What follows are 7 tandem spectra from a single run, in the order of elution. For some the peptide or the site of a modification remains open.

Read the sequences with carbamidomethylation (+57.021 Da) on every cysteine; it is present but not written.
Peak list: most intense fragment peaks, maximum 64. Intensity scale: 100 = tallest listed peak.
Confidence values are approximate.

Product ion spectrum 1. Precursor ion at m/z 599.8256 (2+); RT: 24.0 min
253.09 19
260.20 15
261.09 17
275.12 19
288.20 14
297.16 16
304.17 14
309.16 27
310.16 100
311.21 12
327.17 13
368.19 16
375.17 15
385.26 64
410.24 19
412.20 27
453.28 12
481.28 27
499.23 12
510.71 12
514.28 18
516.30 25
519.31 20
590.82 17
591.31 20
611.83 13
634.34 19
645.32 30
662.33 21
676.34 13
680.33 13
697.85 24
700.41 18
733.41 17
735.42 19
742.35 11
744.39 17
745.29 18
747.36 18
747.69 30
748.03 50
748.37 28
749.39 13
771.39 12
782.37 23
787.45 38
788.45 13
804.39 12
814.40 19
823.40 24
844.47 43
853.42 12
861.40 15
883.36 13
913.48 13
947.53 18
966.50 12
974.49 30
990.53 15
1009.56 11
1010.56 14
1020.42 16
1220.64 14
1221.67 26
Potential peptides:
* K(bio)GSALMPLR	high
Molecular formula: C52H91N15O13S2; Calculated monoisotopic mass: 1197.6362 Da; Error: +0.4 ppm; Backbone bonds with an ion: 6 of 8; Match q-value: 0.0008; Neutral mass: 1197.637 Da
What each peak is:
288.20,y2
385.26,y3
516.30,y4
787.45,y7
844.47,y8
412.20,b2
499.23,b3
814.40,b6
590.82,prec-H2O^2
591.31,prec-NH3^2

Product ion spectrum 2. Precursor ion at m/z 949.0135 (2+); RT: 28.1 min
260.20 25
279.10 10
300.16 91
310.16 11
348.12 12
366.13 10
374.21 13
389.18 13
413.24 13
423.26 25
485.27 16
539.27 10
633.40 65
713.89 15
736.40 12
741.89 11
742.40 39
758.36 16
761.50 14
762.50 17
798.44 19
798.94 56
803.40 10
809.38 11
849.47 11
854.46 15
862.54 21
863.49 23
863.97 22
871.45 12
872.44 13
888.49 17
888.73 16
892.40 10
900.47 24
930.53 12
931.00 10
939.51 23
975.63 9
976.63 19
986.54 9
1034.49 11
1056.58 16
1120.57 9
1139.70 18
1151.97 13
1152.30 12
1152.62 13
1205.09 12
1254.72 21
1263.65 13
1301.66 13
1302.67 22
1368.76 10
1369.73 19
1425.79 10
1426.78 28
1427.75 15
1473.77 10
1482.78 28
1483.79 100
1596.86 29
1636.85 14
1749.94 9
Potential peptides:
* GLELGGDDYLTKPIYIK at M+2	very high
Molecular formula: C88H139N19O27; Calculated monoisotopic mass: 1894.0088 Da; Backbone bonds with an ion: 10 of 16; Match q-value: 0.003; Neutral mass: 1896.012 Da (M+2 peak)
What each peak is:
260.20,y2
423.26,y3
633.40,y5
761.50,y6
862.54,y7
975.63,y8
1368.76,y11
1425.79,y12
1482.78,y13
741.89,y13^2
798.44,y14^2
300.16,b3
413.24,b4
854.46,y15-NH3^2
939.51,prec-NH3^2
374.21,int. PIY
742.40,y13^2+i
762.50,y6+i
798.94,y14^2+i
976.63,y8+i
1426.78,y12+i
1483.79,y13+i

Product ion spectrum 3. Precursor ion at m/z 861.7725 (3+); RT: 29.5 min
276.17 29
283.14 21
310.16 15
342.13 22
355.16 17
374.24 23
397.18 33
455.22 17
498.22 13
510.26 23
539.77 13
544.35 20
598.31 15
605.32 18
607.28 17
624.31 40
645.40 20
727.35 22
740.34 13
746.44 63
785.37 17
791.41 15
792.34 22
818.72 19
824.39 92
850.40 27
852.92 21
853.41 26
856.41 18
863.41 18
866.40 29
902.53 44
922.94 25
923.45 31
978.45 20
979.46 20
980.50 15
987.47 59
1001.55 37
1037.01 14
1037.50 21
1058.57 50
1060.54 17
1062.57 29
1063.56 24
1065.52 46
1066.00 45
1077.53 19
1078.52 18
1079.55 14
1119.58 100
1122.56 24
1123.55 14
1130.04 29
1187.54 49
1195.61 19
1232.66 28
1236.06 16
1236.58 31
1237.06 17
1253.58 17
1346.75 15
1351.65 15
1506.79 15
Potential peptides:
* INPNANPEQVCLLGCGVTTGLGAVK at M+1	moderate
* INPNANPEQ(deam)VCLLGCGVTTGLGAVK	very low
A deamidated peptide is hard to tell from a heavier isotope of the unmodified one.
Neutral mass: 2582.296 Da (M+1 peak)
What each peak is under the best match:
374.24,y4
544.35,y6
645.40,y7
746.44,y8
902.53,y10
1062.57,y11
1119.58,y12
1232.66,y13
1037.01,y20^2
510.26,b5
624.31,b6
850.40,b8
978.45,b9
1077.53,b10
1063.56,y21-H2O^2
607.28,b6-NH3
283.14,int. PNA
355.16,int. PEQ
397.18,int. NPNA
727.35,int. PEQVCL
979.46,b9+i

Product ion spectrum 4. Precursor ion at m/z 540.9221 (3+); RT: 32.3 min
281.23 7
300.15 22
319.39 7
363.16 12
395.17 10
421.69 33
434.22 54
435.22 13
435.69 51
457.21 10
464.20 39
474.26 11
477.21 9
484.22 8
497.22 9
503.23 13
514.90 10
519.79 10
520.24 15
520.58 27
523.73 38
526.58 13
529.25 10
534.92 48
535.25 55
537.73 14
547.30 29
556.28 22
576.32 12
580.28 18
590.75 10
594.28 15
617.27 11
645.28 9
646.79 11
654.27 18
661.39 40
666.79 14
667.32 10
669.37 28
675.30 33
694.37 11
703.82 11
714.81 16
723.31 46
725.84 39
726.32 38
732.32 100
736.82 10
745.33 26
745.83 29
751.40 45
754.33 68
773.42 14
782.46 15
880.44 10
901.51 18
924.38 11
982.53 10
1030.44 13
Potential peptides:
* LGTGLFGGEGFIMQR + a calcium ion in place of two protons (+37.947 Da) (site open)	high
Neutral mass: 1619.744 Da
What each peak is:
434.22,y3
547.30,y4
694.37,y5
751.40,y6
646.79,y11^2
675.30,y12^2
725.84,y13^2
484.22,y13^3
754.33,y14^2
503.23,y14^3
666.79,y12-NH3^2
745.33,y14-H2O^2
745.83,y14-NH3^2
534.92,prec-H2O^3
535.25,prec-NH3^3

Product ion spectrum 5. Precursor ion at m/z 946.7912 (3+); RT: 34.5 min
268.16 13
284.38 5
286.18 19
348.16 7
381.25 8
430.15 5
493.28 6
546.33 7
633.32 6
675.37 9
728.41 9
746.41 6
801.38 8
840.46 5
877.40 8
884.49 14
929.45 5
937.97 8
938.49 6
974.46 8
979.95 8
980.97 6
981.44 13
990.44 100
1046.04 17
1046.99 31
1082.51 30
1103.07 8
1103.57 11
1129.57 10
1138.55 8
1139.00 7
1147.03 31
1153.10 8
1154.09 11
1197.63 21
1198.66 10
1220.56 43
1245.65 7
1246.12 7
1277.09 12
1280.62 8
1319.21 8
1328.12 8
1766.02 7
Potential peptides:
* ALTLFEALPEGQEGACGSTPEEQLLR, carrying a sodium ion in place of a proton (+21.982 Da) at an undetermined site	low
Neutral mass: 2837.352 Da
What each peak is:
884.49,y7
1129.57,y10
877.40,y16^2
990.44,y18^2
1046.99,y19^2
1082.51,y20^2
1147.03,y21^2
1220.56,y22^2
1277.09,y23^2
286.18,b3
546.33,b5
675.37,b6
746.41,b7
981.44,y18-H2O^2
268.16,b3-H2O
381.25,b4-H2O
728.41,b7-H2O
348.16,int. FEA

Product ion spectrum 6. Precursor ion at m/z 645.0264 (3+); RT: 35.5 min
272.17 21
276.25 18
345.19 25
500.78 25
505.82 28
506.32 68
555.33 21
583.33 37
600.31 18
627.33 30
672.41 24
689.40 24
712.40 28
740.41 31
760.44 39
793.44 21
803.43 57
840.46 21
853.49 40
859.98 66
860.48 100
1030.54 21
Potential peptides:
* ARGQDVLLFATGSGISAIR at M+1	high
Molecular formula: C84H142N26O26; Calculated monoisotopic mass: 1931.0589 Da; Backbone bonds with an ion: 5 of 18; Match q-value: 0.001; Neutral mass: 1932.057 Da (M+1 peak)
What each peak is:
760.44,y8
627.33,b6
740.41,b7
853.49,b8
500.78,b9^2

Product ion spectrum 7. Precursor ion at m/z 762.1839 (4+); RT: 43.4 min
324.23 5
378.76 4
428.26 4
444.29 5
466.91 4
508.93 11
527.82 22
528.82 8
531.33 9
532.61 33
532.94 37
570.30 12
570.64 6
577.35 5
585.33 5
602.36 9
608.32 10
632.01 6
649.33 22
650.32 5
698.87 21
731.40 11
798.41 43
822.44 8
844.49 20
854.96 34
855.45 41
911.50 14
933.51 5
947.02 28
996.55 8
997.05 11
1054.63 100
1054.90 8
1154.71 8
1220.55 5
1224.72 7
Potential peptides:
* LKGVTHYEGSGPAVQALLAVPILEASGLVR	high
Molecular formula: C138H229N37O40; Calculated monoisotopic mass: 3044.7023 Da; Error: +1.4 ppm; Backbone bonds with an ion: 13 of 29; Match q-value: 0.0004; Neutral mass: 3044.706 Da
What each peak is:
444.29,y4
531.33,y5
602.36,y6
731.40,y7
844.49,y8
1054.63,y10
527.82,y10^2
577.35,y11^2
1224.72,y12
649.33,b13^2
698.87,b14^2
508.93,b15^3
798.41,b16^2
532.61,b16^3
854.96,b17^2
570.30,b17^3
911.50,b18^2
947.02,b19^2
996.55,b20^2
585.33,y6-NH3
324.23,int. PIL
532.94,b16^3+i
855.45,b17^2+i
997.05,b20^2+i

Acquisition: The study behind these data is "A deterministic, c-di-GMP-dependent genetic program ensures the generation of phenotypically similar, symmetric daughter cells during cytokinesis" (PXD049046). Sample organism: Myxococcus xanthus. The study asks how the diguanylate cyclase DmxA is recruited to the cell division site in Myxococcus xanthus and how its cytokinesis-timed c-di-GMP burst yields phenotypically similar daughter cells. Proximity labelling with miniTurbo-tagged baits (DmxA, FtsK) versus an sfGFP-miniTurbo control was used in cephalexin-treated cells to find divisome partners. Sample details: material: cells; treatment: biotin 100 µM and cephalexin 35 µg/ml; time: 4 h; medium: 1% CTT liquid medium; extract: streptavidin enrichment of biotinylated proteins, on-bead tryptic digest. Enzyme used for proteolysis: trypsin. Run on Orbitrap Exploris 480, fragmented with HCD.